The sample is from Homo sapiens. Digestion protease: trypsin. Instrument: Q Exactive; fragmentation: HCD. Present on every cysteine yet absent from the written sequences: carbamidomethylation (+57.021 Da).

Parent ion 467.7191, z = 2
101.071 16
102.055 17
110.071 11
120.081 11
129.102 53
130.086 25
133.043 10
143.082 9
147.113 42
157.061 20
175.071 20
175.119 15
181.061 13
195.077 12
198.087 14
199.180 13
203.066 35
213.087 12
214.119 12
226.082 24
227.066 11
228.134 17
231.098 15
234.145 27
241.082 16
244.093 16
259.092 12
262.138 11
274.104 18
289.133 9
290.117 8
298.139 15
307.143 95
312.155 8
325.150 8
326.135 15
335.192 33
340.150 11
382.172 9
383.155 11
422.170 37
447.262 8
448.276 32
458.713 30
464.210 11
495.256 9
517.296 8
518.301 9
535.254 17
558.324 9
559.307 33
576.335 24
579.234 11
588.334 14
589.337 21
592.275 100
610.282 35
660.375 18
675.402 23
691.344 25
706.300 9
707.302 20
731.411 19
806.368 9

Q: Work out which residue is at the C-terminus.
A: Lysine, written K.

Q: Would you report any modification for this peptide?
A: No, none.

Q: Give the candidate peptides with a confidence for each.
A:
1) QDVGLDCK (99%)

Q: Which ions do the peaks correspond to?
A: {"147.113": "y1", "307.143": "y2", "422.170": "y3", "535.254": "y4", "592.275": "y5", "691.344": "y6", "806.368": "y7", "244.093": "b2", "129.102": "y1-H2O", "130.086": "y1-NH3", "289.133": "y2-H2O", "290.117": "y2-NH3", "226.082": "b2-H2O", "227.066": "b2-NH3", "325.150": "b3-H2O", "326.135": "b3-NH3", "382.172": "b4-H2O", "383.155": "b4-NH3", "495.256": "b5-H2O", "610.282": "b6-H2O", "101.071": "a1", "458.713": "parent-H2O^2", "133.043": "imm. C(cam)"}

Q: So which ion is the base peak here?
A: m/z 592.275 is identified as y5, representing the last 5 residues (GLDCK), charge 1+.

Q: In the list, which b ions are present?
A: b2.